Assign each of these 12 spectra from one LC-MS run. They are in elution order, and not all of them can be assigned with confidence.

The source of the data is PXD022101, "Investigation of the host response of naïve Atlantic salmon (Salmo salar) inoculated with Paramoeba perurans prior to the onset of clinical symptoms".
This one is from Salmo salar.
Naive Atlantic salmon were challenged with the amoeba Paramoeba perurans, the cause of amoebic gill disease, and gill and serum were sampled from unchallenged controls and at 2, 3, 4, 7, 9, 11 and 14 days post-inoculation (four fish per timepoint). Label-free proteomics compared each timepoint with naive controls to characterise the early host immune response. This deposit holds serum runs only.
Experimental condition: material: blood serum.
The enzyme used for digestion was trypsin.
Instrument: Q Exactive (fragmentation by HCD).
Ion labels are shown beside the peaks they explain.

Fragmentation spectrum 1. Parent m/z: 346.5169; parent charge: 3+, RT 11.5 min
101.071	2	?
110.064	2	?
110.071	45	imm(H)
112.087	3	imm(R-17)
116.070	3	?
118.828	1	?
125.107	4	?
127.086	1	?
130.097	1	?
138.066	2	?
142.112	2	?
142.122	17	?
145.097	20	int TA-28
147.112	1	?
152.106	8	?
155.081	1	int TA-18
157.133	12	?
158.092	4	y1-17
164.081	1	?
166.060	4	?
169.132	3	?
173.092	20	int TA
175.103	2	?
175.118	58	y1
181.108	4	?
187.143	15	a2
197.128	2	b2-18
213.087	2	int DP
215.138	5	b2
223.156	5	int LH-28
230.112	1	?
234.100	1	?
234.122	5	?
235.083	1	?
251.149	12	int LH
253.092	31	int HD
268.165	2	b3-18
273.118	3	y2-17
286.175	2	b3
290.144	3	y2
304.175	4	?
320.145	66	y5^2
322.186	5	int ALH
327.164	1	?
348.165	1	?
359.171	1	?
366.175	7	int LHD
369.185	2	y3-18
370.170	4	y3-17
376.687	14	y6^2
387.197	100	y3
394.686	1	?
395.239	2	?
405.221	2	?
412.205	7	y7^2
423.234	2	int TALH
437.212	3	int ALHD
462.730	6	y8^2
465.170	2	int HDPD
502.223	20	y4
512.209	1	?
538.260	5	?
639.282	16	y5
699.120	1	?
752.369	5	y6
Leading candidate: LTALHDPDR
Assignment confidence: 75%
Neutral mass: 1036.529 Da

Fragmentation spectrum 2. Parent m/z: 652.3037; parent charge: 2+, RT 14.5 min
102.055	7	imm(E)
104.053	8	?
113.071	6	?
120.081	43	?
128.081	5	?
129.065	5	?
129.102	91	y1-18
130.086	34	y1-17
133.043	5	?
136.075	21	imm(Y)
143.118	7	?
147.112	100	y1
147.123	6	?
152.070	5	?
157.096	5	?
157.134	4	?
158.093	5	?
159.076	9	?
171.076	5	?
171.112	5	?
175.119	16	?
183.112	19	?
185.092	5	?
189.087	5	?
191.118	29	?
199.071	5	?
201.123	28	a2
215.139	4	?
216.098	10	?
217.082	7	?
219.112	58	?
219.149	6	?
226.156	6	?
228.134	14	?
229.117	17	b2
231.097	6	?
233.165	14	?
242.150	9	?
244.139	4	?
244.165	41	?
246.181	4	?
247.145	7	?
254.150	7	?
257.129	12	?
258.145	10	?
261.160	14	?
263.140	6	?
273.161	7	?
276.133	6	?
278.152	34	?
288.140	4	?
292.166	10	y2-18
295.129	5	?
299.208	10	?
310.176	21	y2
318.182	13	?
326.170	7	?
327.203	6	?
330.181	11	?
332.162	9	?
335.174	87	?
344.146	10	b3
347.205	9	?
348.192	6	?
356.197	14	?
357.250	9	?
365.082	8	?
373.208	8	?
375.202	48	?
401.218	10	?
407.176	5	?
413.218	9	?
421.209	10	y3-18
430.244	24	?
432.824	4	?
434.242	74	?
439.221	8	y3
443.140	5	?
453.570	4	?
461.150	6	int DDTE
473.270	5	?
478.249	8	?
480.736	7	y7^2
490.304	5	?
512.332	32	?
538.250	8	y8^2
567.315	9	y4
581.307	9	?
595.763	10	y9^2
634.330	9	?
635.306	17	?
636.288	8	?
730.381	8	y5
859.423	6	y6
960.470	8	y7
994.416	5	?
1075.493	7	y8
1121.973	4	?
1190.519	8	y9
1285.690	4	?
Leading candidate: LDDTEYKEYK
Assignment confidence: 99%
Modified residues: none; Intensity explained: 31%; Neutral mass: 1302.593 Da; Residues whose order the peaks leave open: none

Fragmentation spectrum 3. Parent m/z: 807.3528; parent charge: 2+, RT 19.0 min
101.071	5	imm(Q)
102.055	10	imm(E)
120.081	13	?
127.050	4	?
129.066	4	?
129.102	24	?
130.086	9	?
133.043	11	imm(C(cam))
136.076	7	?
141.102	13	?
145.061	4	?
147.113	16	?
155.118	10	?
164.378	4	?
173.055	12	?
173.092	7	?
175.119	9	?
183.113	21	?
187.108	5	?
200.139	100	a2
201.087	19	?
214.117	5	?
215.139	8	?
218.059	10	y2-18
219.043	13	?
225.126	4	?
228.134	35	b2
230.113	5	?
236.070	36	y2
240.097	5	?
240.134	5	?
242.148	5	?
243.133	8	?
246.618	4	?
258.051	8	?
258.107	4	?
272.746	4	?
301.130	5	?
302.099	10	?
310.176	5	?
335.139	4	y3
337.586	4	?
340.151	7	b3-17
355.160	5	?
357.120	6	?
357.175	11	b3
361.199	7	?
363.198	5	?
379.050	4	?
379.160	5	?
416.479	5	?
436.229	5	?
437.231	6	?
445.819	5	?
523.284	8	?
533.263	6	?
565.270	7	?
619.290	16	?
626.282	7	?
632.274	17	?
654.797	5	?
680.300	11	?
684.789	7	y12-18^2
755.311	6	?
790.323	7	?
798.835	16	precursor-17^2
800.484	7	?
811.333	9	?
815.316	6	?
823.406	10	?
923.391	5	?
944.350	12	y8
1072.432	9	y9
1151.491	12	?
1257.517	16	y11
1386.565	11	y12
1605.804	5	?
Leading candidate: NIEGQKENAC[+57.0215]LVC[+57.0215]G, carrying a sodium ion in place of a proton (+21.982 Da) at an undetermined site
Assignment confidence: 40%
Neutral mass: 1612.691 Da

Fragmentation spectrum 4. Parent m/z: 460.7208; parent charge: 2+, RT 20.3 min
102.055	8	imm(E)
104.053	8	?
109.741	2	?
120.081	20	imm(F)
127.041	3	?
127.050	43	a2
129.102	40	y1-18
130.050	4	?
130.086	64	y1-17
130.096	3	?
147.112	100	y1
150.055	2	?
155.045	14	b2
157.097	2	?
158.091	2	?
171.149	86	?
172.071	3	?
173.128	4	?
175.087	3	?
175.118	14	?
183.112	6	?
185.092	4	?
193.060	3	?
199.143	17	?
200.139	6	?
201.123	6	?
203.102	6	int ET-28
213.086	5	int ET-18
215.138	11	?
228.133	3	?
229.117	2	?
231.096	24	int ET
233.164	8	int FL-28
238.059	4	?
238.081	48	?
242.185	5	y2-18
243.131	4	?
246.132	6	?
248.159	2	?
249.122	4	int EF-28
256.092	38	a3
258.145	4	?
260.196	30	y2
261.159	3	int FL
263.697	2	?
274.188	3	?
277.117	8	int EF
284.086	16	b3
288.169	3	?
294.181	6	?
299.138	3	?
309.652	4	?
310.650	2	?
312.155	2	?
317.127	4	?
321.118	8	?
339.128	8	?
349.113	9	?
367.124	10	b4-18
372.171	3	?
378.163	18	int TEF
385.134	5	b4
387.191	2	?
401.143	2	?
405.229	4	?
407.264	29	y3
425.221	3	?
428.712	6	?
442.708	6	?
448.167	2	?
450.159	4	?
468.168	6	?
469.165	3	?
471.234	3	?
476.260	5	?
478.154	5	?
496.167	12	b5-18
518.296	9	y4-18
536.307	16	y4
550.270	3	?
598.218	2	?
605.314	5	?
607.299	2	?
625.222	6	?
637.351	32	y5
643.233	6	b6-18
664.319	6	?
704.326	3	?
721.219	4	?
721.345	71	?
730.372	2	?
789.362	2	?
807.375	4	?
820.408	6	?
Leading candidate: D[-18.0106]GETEFLK
Assignment confidence: 75%
Close rivals: DGE[-18.0106]TEFLK (15%)
Species: Salmo salar; Neutral mass: 919.427 Da

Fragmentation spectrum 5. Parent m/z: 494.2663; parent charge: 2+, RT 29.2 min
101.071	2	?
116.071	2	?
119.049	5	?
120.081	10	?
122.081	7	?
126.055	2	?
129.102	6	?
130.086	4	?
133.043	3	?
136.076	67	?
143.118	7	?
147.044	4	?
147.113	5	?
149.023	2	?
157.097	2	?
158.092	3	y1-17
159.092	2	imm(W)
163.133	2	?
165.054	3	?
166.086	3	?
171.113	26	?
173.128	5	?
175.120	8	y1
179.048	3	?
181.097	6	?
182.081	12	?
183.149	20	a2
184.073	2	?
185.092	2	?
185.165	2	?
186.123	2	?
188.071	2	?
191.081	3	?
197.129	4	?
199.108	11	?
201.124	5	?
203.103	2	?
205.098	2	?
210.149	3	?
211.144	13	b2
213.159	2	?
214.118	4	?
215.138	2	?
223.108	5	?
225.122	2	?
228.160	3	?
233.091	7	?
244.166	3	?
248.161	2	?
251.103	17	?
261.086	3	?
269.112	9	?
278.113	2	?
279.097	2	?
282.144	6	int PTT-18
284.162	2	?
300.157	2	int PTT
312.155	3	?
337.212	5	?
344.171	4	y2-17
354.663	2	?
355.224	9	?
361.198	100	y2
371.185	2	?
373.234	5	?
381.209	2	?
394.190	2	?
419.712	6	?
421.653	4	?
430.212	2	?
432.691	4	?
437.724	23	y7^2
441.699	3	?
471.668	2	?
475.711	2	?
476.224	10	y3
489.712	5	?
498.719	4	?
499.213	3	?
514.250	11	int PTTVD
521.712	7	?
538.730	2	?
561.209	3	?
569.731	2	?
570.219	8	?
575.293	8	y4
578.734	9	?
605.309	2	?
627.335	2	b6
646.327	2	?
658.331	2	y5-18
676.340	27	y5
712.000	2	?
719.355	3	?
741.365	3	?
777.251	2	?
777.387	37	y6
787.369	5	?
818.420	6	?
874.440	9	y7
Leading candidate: LPTTVDWR
Assignment confidence: 99%
Modified residues: none; Intensity explained: 41%; Species: Salmo salar; Neutral mass: 986.518 Da; Residues whose order the peaks leave open: none

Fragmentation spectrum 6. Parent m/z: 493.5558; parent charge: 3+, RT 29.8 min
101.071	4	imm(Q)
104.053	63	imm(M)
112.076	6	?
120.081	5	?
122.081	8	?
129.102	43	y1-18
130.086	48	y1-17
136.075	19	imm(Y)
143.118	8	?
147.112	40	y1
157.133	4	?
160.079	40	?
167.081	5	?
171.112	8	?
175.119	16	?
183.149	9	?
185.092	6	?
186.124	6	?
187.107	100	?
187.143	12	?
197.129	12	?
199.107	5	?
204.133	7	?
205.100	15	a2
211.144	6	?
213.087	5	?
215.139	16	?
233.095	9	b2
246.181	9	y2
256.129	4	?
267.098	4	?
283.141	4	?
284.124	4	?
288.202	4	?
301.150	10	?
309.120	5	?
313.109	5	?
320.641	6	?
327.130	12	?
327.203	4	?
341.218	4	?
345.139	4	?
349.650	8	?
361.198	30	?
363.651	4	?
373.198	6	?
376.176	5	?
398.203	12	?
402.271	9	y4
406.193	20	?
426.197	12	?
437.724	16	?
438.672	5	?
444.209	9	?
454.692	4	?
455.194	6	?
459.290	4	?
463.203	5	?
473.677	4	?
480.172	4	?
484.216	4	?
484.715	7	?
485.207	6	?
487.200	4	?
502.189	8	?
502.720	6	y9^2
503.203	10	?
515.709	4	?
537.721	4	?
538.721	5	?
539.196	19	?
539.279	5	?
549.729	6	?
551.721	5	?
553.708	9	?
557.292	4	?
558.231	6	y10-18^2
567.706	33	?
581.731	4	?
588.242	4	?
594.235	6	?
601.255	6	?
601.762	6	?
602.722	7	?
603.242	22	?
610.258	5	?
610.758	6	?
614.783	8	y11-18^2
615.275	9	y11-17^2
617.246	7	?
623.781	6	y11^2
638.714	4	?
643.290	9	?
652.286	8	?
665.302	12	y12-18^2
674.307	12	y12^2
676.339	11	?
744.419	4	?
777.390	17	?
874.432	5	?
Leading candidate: MTIEGQTYDGVVK and a calcium ion in place of two protons (+37.947 Da), position not fixed by the fragments
Assignment confidence: 90%
Species: Salmo salar; Neutral mass: 1477.646 Da

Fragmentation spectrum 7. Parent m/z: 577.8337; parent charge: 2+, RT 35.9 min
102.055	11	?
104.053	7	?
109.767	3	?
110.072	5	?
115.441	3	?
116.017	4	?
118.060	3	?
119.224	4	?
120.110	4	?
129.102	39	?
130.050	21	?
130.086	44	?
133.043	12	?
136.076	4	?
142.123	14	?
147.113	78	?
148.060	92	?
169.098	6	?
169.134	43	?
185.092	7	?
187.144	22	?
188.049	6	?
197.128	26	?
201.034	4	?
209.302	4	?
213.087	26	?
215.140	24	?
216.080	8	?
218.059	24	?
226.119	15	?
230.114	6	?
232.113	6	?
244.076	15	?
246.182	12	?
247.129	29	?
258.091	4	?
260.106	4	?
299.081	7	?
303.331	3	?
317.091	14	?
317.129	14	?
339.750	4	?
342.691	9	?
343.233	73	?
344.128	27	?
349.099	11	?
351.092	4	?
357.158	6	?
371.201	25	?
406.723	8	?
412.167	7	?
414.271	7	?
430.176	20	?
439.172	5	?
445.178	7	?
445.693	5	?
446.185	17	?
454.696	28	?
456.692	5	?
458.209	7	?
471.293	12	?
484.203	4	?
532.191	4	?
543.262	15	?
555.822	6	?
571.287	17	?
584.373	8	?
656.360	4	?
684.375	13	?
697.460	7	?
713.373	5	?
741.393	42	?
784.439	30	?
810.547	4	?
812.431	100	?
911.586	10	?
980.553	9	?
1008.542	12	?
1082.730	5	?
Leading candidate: unidentified
Neutral mass: 1153.653 Da

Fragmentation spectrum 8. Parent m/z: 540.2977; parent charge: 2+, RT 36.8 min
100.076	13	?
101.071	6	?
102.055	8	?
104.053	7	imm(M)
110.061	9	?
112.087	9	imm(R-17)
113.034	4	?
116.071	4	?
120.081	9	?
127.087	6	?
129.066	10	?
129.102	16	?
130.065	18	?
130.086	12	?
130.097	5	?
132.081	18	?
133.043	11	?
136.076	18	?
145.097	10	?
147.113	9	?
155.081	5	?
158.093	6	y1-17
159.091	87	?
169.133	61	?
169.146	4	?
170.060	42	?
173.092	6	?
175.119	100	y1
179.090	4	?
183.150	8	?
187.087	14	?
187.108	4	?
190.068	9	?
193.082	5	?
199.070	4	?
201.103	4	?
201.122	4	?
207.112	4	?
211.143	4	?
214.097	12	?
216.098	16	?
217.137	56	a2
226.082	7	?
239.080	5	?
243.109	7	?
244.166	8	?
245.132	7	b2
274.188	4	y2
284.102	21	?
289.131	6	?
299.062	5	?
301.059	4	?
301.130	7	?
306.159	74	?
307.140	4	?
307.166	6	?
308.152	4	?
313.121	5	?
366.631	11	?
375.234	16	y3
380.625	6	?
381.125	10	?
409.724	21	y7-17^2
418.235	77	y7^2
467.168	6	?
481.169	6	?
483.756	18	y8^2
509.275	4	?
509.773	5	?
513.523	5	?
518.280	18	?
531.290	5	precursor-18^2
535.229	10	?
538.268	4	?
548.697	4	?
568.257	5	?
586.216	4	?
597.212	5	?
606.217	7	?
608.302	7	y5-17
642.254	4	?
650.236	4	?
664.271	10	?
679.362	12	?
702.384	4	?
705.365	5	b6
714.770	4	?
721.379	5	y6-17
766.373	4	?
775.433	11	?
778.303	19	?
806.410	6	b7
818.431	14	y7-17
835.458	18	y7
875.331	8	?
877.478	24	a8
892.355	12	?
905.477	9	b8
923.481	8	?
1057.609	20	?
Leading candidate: LMPIVETVR plus a sodium ion in place of a proton (+21.982 Da), site not determined
Assignment confidence: 90%
Species: Salmo salar; Neutral mass: 1078.581 Da

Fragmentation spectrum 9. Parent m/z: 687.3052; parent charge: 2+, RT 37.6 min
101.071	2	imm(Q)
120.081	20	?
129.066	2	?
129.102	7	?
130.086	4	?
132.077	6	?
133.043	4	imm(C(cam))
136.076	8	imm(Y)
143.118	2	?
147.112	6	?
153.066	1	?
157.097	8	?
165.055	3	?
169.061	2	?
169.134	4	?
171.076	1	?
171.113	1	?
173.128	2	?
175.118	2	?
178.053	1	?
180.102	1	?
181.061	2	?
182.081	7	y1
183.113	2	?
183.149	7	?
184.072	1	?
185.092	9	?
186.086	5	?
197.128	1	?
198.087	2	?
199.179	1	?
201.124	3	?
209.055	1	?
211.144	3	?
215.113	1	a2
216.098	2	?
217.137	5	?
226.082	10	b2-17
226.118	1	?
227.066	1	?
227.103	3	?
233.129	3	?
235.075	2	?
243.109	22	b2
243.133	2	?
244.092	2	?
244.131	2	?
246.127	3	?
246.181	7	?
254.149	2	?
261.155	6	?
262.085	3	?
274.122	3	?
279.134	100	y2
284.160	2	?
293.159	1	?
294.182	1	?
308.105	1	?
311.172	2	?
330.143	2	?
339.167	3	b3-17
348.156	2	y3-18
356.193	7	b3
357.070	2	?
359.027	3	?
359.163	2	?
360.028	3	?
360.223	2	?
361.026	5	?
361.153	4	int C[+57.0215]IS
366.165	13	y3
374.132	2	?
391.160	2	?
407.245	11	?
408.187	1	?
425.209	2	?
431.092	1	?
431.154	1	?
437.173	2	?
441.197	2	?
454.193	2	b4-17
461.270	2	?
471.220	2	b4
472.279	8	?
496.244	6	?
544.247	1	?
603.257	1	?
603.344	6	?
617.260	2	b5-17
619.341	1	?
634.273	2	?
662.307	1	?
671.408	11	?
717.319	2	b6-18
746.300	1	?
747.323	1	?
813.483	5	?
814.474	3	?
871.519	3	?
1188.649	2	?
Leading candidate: NQIDYTC[+57.0215]ISPY
Assignment confidence: 99%
Modified residues: carbamidomethylation on C7; Intensity explained: 42%; Species: Salmo salar; Neutral mass: 1372.596 Da; Residues whose order the peaks leave open: N1-Q2, Y5-I8

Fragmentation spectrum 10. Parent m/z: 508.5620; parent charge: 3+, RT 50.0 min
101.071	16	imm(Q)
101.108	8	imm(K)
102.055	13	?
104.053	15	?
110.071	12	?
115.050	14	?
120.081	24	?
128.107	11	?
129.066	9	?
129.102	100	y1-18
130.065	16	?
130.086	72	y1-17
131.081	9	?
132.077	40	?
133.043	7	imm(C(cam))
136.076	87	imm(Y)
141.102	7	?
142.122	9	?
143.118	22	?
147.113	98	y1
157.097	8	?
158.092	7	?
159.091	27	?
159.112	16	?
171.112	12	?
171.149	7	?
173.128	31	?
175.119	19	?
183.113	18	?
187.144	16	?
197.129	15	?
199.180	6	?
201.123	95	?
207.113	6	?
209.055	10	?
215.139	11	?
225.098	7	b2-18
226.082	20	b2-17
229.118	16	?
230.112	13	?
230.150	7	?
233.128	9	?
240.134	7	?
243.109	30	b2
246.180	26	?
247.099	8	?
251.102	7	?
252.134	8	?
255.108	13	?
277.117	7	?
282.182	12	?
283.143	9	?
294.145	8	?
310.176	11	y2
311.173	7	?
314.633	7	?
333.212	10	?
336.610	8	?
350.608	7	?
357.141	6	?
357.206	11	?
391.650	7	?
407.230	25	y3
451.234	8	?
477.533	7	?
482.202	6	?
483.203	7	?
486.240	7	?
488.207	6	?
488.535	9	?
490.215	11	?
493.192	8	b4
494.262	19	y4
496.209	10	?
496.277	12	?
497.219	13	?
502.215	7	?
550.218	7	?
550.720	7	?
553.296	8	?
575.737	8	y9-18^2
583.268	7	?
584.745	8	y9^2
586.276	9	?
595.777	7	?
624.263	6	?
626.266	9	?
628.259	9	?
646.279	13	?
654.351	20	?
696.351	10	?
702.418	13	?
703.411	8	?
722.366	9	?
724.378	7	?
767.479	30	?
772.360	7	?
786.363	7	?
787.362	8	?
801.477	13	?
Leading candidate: NQIDYTC[+57.0215]ISPYK, carrying a sodium ion in place of a proton (+21.982 Da) at an undetermined site
Assignment confidence: 90%
Species: Salmo salar; Neutral mass: 1522.664 Da

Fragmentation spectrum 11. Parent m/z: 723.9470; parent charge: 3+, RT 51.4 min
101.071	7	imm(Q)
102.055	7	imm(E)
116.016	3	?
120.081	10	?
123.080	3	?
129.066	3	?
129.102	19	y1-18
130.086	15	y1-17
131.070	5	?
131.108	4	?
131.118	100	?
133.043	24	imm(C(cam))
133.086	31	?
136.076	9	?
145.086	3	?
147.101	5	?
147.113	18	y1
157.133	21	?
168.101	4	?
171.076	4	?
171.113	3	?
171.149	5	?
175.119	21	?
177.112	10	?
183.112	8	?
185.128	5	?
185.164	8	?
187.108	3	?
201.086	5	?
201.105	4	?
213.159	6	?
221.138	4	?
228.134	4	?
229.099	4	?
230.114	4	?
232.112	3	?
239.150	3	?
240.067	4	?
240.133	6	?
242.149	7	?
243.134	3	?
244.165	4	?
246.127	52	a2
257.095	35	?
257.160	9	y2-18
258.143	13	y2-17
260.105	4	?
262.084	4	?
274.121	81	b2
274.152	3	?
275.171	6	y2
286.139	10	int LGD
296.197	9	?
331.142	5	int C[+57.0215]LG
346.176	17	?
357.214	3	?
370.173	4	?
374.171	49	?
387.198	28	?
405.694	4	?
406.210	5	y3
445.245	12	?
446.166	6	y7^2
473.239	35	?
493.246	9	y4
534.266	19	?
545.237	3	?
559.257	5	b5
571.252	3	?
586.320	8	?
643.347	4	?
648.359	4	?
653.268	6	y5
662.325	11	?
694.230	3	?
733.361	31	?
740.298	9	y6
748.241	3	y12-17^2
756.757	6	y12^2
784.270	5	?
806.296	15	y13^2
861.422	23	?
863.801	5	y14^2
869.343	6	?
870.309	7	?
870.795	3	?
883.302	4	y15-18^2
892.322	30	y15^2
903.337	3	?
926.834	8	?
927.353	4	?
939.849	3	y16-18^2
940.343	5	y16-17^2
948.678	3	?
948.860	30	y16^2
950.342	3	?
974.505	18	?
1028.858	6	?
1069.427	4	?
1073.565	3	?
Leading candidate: LC[+57.0215]LGDVC[+57.0215]TC[+57.0215]AEESC[+57.0215]SMQK + a sodium ion in place of a proton (+21.982 Da) (site open)
Assignment confidence: 90%
Neutral mass: 2168.819 Da

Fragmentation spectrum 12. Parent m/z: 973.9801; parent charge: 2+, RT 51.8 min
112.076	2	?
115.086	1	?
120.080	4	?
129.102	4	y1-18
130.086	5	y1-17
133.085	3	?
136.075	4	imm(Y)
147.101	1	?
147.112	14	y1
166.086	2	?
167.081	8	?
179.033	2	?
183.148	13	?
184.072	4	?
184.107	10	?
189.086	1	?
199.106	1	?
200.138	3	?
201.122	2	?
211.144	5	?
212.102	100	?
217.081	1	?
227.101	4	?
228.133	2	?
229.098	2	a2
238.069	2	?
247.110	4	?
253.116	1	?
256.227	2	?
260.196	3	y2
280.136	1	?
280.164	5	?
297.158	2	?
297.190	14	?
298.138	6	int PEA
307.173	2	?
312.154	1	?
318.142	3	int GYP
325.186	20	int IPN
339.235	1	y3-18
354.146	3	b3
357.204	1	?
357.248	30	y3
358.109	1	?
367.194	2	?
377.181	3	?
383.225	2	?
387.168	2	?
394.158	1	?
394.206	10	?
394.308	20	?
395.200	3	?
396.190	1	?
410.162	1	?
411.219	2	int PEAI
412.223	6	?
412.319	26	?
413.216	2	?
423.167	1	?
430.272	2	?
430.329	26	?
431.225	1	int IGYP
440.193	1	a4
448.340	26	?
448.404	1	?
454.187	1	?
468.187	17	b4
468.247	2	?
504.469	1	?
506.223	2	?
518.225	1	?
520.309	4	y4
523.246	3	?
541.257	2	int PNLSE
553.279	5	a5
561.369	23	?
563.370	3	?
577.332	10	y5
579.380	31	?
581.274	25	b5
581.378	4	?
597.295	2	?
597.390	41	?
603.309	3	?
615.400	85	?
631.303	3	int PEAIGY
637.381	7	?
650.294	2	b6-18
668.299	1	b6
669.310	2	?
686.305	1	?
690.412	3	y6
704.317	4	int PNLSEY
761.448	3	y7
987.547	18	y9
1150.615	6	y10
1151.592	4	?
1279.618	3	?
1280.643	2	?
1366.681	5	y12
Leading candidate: C[+39.9949]IPNLSEYPEAIGYPIK
Assignment confidence: 70%
Neutral mass: 1945.946 Da